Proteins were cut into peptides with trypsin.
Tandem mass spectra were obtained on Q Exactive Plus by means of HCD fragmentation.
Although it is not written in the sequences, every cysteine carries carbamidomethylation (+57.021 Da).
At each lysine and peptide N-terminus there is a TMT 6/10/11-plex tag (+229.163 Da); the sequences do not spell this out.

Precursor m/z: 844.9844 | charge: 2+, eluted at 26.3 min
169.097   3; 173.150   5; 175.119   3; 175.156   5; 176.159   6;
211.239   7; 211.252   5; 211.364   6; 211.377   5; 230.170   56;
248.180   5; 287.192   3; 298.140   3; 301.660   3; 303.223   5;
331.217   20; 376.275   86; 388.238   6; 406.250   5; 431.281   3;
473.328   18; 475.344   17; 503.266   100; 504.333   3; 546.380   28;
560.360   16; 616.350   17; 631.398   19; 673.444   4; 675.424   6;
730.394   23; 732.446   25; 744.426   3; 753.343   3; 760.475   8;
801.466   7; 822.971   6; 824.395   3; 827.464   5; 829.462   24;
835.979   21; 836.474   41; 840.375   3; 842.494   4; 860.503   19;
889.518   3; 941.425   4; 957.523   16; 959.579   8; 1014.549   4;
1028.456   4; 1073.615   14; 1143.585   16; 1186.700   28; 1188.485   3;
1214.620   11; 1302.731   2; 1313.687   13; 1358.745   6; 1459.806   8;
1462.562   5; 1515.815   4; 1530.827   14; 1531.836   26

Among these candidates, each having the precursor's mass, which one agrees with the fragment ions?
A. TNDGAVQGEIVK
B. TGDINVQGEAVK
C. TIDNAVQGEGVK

The answer is B, TGDINVQGEAVK.

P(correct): 0.99
Labelled peaks: 230.170 cleaved tag, 303.223 a1, 331.217 b1, 376.275 y1, 388.238 b2, 475.344 y2, 503.266 b3, 546.380 y3, 616.350 b4, 675.424 y4, 730.394 b5, 732.446 y5, 801.466 a6, 829.462 b6, 835.979 precursor-18^2, 836.474 precursor-17^2, 842.494 y6-18, 860.503 y6, 957.523 b7, 959.579 y7, 1014.549 b8, 1073.615 y8, 1143.585 b9, 1186.700 y9, 1214.620 b10, 1313.687 b11, 1358.745 y11